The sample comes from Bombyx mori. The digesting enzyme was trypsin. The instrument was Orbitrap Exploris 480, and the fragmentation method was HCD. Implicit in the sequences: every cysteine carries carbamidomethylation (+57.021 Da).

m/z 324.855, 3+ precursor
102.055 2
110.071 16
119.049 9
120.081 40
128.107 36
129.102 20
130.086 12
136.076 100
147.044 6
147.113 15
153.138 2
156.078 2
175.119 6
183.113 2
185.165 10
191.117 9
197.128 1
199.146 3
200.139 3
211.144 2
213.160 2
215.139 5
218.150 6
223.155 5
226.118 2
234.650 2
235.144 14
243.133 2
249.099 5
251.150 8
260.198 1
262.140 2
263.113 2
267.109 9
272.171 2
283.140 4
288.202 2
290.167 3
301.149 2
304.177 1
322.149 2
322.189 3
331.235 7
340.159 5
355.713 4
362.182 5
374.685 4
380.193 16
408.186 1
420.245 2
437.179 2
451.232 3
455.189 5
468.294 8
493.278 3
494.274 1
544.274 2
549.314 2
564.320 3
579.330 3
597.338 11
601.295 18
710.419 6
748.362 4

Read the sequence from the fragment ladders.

Precursor neutral mass is 971.543 Da (m/z 324.855, charge state 3+).

y series | from C-terminus | start H2O + H+ (19.018):
y1 147.113: +128.095 = K
y2 218.150: +71.037 = A
y3 331.235: +113.085 = L/I
y4 468.294: +137.059 = H
y5 597.338: +129.044 = E
y6 710.419: +113.081 = L/I
Intact peptide (MH+) less the final y ion: 262.13 = maybe V + Y; order not shown

Together the steps give <262.13>LEHLAK, with each open stretch written as its mass. Read L as L or I.

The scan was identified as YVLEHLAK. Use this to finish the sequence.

YV accounts for the 262.13 gap (calc. 262.132).
Whole peptide: calculated 971.544 Da, measured 971.543.

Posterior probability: 99%
Fragment assignments: {"y1": 147.113, "y2": 218.150, "y3": 331.235, "y4": 468.294, "y4^2": 234.650, "y5": 597.338, "y6": 710.419, "y6^2": 355.713, "y1-H2O": 129.102, "y1-NH3": 130.086, "y2-H2O": 200.139, "y5-H2O": 579.330, "y5-H2O^2": 290.167, "a2": 235.144, "int. VL-CO": 185.165, "int. VL": 213.160, "int. LE-CO": 215.139, "int. HL-CO": 223.155, "int. LE": 243.133, "int. EH-H2O": 249.099, "int. HL": 251.150, "int. EH": 267.109, "int. HLA": 322.189, "int. LEH-H2O": 362.182, "int. LEH": 380.193, "int. EHLA": 451.232, "int. LEHL": 493.278, "Imm-E": 102.055, "Imm-H": 110.071, "Imm-Y": 136.076}